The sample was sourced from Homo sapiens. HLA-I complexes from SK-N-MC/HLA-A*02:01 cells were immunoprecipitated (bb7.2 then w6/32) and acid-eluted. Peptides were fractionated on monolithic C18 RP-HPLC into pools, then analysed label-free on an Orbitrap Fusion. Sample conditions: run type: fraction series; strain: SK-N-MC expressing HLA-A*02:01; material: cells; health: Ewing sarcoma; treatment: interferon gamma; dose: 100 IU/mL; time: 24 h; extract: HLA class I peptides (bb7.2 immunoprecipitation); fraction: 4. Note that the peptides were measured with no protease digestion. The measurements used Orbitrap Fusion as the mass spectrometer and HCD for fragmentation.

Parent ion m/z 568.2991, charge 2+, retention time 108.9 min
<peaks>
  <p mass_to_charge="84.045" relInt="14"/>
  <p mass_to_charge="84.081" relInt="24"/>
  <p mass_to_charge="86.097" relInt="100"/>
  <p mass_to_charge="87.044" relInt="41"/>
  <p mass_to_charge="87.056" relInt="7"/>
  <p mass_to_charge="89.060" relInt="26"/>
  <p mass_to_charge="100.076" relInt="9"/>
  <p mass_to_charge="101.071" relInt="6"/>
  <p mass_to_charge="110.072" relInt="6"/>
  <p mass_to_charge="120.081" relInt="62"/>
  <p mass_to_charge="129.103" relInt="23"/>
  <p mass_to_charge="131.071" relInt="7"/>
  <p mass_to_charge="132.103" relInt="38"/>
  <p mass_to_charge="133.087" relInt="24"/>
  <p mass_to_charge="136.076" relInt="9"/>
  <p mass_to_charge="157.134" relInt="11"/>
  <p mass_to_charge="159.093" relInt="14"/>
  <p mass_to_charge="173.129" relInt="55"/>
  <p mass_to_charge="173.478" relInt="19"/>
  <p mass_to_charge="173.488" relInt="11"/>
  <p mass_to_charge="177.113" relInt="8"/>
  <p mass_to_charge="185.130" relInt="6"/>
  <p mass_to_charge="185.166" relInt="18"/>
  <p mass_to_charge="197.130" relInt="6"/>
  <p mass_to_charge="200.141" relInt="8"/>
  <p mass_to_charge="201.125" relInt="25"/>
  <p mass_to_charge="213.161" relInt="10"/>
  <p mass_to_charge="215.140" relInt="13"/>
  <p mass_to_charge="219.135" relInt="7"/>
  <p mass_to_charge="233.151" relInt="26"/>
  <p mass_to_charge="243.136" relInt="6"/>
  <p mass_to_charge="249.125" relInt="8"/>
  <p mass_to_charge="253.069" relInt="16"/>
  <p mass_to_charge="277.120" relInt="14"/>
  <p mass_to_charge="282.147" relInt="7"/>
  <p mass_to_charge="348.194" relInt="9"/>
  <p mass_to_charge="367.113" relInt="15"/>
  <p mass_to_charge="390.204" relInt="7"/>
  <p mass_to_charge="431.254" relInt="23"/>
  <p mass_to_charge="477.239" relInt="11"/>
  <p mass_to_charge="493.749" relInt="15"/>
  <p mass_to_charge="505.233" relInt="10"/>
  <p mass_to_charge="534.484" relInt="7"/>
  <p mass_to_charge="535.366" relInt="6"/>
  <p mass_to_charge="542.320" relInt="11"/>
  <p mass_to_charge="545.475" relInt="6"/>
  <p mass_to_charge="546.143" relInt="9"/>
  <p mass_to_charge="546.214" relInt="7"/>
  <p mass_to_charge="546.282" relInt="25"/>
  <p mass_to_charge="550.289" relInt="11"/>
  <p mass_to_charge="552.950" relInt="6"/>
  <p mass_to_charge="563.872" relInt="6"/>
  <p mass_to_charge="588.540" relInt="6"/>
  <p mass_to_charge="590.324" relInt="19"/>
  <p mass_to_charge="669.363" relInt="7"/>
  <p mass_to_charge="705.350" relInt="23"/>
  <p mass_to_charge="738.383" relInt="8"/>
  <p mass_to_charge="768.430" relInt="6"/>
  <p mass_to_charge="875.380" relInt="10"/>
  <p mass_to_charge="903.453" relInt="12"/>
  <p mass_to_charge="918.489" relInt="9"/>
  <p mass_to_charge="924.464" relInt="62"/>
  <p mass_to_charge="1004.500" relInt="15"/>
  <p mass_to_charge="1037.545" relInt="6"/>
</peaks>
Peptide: SLFELDPTTL
Conf.: 60%
Runners-up: SIFELDPTTL, 40%
The I/L forms fit the peaks equally well.
Precursor neutral mass: 1134.584 Da
Fragment assignments for the first candidate: 86.097 = Imm-L/I, 120.081 = Imm-F, 173.129 = a(2), 132.103 = y(1), 233.151 = y(2), 546.282 = y(5), 201.125 = b(2), 705.350 = b(6), 431.254 = y(4), 590.324 = b(5), 1004.500 = b(9), 277.120 = int(FE), 84.045 = Imm-E-H2O, 215.140 = y(2)-H2O, 903.453 = b(8), 477.239 = b(4), 505.233 = int(FELD), 348.194 = b(3), 249.125 = int(FE-CO), 390.204 = int(LFE), 243.136 = int(EL)